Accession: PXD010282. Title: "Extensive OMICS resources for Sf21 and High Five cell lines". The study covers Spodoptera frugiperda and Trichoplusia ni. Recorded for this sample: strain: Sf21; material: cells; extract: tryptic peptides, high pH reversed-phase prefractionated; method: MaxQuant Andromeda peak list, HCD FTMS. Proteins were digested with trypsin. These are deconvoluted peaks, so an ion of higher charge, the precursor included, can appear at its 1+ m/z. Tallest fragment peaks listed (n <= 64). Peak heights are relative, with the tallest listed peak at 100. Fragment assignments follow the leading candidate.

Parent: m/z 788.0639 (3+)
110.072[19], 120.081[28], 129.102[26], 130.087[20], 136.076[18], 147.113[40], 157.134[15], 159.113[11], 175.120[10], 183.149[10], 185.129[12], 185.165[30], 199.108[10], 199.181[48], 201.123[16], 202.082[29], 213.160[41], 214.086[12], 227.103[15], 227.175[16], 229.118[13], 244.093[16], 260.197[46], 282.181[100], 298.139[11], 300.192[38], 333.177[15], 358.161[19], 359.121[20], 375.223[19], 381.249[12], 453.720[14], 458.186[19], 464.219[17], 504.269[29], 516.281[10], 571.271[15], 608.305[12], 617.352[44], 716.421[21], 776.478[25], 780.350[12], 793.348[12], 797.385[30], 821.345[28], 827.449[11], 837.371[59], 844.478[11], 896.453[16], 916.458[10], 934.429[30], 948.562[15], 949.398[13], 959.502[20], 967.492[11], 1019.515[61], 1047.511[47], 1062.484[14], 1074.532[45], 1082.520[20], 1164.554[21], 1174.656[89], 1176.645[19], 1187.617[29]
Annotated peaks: 147.11 (y1), 260.20 (y2), 375.22 (y3), 504.27 (y4), 617.35 (y5), 716.42 (y6), 844.48 (y7), 959.50 (y8), 1074.53 (y9), 1187.62 (y10), 227.18 (b2), 608.31 (b5), 780.35 (b7), 837.37 (b8), 934.43 (b9), 1047.51 (b10), 129.10 (y1-18), 130.09 (y1-17), 827.45 (y7-17), 199.18 (a2), 1019.52 (a10), 358.16 (LDE internal), 359.12 (DDQ internal), 458.19 (DDQV internal), 110.07 (immonium H)
Best hit: LLDEHN[+0.9840]GGPLQLDDQVIEDIK
Certainty: 0.95
PTMs: deamidation on N6; Monoisotopic mass: 2361.1700 Da; Mass error: -0.0 ppm; Bond coverage: 16 of 20; Measured neutral mass: 2361.170 Da; Stretches of unproven order: D3-H5, N6-G7